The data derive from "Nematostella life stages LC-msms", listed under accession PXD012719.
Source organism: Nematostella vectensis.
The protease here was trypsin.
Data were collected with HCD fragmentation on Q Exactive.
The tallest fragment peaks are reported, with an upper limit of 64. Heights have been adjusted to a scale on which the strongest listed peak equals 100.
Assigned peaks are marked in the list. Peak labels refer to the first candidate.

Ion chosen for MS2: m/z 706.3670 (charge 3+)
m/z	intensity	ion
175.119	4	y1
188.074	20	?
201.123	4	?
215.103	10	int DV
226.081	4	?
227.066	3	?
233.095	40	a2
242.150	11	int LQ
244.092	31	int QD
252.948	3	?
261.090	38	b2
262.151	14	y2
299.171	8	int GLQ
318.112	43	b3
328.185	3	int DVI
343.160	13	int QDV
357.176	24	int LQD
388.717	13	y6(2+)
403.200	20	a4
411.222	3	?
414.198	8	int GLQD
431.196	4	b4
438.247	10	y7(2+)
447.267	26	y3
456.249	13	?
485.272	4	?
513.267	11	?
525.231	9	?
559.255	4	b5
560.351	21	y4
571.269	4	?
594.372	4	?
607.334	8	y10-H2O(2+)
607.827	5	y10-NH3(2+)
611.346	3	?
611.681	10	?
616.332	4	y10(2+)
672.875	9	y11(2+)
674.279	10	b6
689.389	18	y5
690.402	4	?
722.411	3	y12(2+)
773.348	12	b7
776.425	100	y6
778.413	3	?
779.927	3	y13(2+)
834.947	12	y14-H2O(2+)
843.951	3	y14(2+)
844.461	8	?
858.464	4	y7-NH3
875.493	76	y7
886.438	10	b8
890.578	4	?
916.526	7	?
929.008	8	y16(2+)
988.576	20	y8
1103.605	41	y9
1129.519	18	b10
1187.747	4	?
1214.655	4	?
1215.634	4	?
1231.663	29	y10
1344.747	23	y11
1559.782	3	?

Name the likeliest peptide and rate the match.
MEGLQDVIQDIVSEIK(cam)SR [90%]

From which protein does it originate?
Vitellogenin (NEMVEDRAFT_v1g205229, A7S177), residues 768 to 785.

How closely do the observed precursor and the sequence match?
Theory gives m/z 706.3684; the error is then -2.0 ppm.

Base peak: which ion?
The ion y6 gives the peak at m/z 776.425; it corresponds to the last 6 residues (SEIKSR), charge 1+.

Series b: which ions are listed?
b2, b3, b4, b5, b6, b7, b8 and b10.